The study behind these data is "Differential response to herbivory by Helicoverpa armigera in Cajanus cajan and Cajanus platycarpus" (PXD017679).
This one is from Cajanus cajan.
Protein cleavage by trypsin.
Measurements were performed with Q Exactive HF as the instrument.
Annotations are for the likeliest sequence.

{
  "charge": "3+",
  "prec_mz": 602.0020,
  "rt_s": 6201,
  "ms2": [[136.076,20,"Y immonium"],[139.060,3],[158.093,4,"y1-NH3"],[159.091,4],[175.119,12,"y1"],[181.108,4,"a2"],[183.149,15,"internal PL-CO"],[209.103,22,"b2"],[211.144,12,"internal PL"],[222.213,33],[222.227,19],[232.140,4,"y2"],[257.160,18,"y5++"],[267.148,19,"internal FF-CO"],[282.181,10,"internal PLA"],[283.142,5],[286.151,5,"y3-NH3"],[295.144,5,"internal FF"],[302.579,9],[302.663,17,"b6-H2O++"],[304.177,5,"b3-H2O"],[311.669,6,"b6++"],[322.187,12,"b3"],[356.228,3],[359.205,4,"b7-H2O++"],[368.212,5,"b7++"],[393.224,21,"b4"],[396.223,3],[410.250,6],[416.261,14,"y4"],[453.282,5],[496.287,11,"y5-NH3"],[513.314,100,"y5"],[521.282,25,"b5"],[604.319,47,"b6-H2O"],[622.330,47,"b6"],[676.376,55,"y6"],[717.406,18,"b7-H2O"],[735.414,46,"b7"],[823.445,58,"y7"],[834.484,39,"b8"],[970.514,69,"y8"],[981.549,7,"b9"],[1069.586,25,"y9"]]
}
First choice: HALAQTLVFFYPLAGR
Estimated confidence: 99%
Could also be: none in contention
Molecular formula: C87H130N22O20
Monoisotopic mass: 1802.9832 Da
Bond coverage: 13 of 15
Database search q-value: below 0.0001
Protein's organism: Cajanus cajan
Measured neutral mass: 1802.984 Da
Order not shown by the fragments: H1-A2, L13-A14